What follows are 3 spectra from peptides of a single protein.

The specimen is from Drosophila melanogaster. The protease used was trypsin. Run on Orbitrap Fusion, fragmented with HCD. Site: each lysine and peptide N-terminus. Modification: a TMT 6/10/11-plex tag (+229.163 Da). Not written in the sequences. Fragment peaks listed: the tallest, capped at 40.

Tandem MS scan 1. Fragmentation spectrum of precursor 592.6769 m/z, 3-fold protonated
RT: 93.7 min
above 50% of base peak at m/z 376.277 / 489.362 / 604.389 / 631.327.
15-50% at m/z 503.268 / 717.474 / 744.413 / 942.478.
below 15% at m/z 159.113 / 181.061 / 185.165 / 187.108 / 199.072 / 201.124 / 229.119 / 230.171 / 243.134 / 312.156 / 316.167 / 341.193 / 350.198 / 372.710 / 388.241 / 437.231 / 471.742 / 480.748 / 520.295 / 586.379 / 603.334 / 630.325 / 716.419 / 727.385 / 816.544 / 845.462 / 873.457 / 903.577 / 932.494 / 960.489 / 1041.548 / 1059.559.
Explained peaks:
y(1) +K: 376.277
y(2) +I: 489.362
y(3) +D: 604.389
y(4) +L: 717.474
y(5) +V: 816.544
y(6) +S: 903.577
b(2) +GT: 388.241
b(3) +D: 503.268
b(4) +Q: 631.327
b(5) +I: 744.413
b(6) +E: 873.457
b(7) +S: 960.489
b(8) +V: 1059.559
y(3)-H2O: 586.379
b(5)-NH3: 727.385
b(7)-H2O: 942.478
b(8)-H2O: 1041.548
a(4): 603.334
a(5): 716.419
a(6): 845.462
a(7): 932.494
int SV-CO: 159.113
int SV: 187.108
int LD-CO: 201.124
int LD: 229.119
int IE: 243.134
whole tag: 230.171
Putative IDs:
* GTDQIESVLDIK (confidence 99%)

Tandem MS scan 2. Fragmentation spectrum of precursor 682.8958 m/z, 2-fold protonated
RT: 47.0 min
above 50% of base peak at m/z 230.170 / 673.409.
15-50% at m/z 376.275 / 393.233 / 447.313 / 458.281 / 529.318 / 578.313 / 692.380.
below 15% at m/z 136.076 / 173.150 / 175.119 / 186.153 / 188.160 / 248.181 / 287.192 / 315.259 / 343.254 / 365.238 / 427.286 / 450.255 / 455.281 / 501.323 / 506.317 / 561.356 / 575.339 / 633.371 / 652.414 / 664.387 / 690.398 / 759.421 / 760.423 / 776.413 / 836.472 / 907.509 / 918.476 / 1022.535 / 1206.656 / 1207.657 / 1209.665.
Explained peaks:
y(1) +K: 376.275
y(2) +A: 447.313
y(4) +PE: 673.409
y(5) +Y: 836.472
y(6) +A: 907.509
y(7) +D: 1022.535
b(1) +I: 343.254
b(2) +D: 458.281
b(3) +A: 529.318
b(4) +Y: 692.380
b(6) +PE: 918.476
a(1): 315.259
a(3): 501.323
a(4): 664.387
Imm-Y: 136.076
whole tag: 230.170
Putative IDs:
* IDAYPEAK (confidence 99%)

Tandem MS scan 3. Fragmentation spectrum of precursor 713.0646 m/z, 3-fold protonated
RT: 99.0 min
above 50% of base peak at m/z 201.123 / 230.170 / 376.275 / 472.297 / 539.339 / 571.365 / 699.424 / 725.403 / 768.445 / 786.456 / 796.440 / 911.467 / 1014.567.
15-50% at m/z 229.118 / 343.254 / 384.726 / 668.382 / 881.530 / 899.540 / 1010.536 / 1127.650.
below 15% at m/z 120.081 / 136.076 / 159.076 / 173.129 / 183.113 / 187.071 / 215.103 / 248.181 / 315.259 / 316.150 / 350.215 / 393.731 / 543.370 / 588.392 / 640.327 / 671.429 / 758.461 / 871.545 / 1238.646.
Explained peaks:
y(1) +K: 376.275
y(2) +Y: 539.339
y(3) +E: 668.382
y(4) +G: 725.403
y(5) +A: 796.440
y(6) +D: 911.467
y(7) +V: 1010.536
y(9) +DL: 1238.646
b(1) +L: 343.254
b(2) +E: 472.297
b(3) +V: 571.365
b(4) +Q: 699.424
b(5) +S: 786.456
b(6) +L: 899.540
b(7) +D: 1014.567
b(8) +L: 1127.650
b(5)-H2O: 768.445
b(6)-H2O: 881.530
a(1): 315.259
a(3): 543.370
a(4): 671.429
a(5): 758.461
a(6): 871.545
int DA-CO: 159.076
int SL-CO: 173.129
int SL-H2O: 183.113
int DA: 187.071
int SL: 201.123
int VD: 215.103
int EV: 229.118
int SLD: 316.150
Imm-Y: 136.076
whole tag: 230.170
Putative IDs:
* LEVQSLDLVDAGEYK (confidence 99%)

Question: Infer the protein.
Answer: Protein Obscurin (Obsc, A8DYP0).